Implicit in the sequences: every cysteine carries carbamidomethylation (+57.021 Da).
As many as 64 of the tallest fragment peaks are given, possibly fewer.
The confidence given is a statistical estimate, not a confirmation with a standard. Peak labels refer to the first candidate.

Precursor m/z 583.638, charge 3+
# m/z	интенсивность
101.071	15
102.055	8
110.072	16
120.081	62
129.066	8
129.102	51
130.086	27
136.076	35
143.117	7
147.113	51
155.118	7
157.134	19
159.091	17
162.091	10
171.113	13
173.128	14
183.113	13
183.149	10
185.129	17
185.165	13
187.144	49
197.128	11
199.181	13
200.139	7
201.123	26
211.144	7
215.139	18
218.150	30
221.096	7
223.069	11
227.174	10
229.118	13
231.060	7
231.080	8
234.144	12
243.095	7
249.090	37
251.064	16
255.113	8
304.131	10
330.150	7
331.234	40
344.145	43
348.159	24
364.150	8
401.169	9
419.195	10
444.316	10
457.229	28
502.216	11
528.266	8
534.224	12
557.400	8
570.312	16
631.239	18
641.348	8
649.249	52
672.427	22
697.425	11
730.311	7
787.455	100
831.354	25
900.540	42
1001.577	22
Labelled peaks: y1 +K at 147.113, y2 +A at 218.150, y3 +L at 331.234, y4 +I at 444.316, y5 +L at 557.400, y6 +D at 672.427, y7 +D at 787.455, y8 +L at 900.540, b2 +M(+15.99)T at 249.090, b3 +V at 348.159, b4 +A at 419.195, b5 +D at 534.224, b6 +D at 649.249, y1-18 at 129.102, y1-17 at 130.086, y2-18 at 200.139, y2-17 at 201.123, b2-18 at 231.080, b3-18 at 330.150, b6-18 at 631.239, b7-18 at 730.311, b8-18 at 831.354, a2 at 221.096, internal VA-28 at 143.117, internal LA-28 at 157.134, internal VA at 171.113, internal LA at 185.129, internal TL-28 at 187.144, internal TL-18 at 197.128, internal LI-28 at 199.181, internal TL at 215.139, internal LI at 227.174, internal LD at 229.118, internal DD at 231.060, internal LDD at 344.145, internal VADD at 401.169, internal LDDL at 457.229
Candidates, best first:
1. M(+15.99)TVADDVTLDDLILAK, probability 99%
Mods: oxidation on M1 | Elemental formula: C75H129N17O28S | Source protein: 26S proteasome regulatory subunit 4 (psmc1a, Q7ZWD1) | Protein positions: 372-387 | Species: Danio rerio | Neutral mass: 1747.892 Da | Order not fixed by the main ion series: M1-T2, V7-T8

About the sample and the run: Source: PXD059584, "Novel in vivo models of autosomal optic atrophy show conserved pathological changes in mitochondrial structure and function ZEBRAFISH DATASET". The sample was taken from Danio rerio. Sample details: material: larval heads. Digested with trypsin. MS used: Q Exactive. Note that fragments of known charge are reported as if singly charged.